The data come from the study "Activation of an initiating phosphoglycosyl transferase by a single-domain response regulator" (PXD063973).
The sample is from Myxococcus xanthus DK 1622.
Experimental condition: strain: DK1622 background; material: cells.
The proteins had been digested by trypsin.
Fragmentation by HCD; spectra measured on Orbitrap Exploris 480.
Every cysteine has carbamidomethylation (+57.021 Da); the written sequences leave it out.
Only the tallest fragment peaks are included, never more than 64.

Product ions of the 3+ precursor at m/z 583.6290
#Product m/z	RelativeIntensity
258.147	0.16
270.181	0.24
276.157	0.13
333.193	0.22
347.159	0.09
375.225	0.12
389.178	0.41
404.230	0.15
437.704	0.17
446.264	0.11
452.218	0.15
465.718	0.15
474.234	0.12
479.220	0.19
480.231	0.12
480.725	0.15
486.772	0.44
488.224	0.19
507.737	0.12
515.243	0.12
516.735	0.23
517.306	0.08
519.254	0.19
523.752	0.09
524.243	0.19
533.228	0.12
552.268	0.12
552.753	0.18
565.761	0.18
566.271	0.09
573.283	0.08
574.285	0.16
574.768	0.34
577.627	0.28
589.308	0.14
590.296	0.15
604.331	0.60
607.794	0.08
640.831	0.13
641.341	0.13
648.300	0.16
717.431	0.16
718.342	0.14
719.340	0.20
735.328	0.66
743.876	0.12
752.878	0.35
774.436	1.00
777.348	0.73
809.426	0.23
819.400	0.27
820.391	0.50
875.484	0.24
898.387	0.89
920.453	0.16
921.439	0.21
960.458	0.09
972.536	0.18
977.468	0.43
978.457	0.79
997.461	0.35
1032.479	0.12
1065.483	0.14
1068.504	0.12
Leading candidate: MLSHHGNPTGISAAVEK
Assignment confidence: 99%
Modifications: none | Chemical formula: C74H121N23O24S | Intensity explained: 42% | Bond coverage: 12 of 16 | Taxon: Myxococcus xanthus
Peak identities: 774.436 y8; 777.348 b7; 604.331 y6; 486.772 y10 2+; 389.178 b7 2+; 752.878 y15 2+; 577.627 p-H2O 3+; 875.484 y9; 809.426 y16 2+; 516.735 b10 2+; 488.224 b9 2+; 479.220 b9-H2O 2+; 972.536 y10; 437.704 b8 2+; 258.147 y2-H2O; 640.831 y13 2+; 276.157 y2; 743.876 y15-H2O 2+; 507.737 b10-H2O 2+; 1032.479 b10; 375.225 y3; 446.264 y4; 573.283 b11 2+; 517.306 y5; 607.794 b12-H2O 2+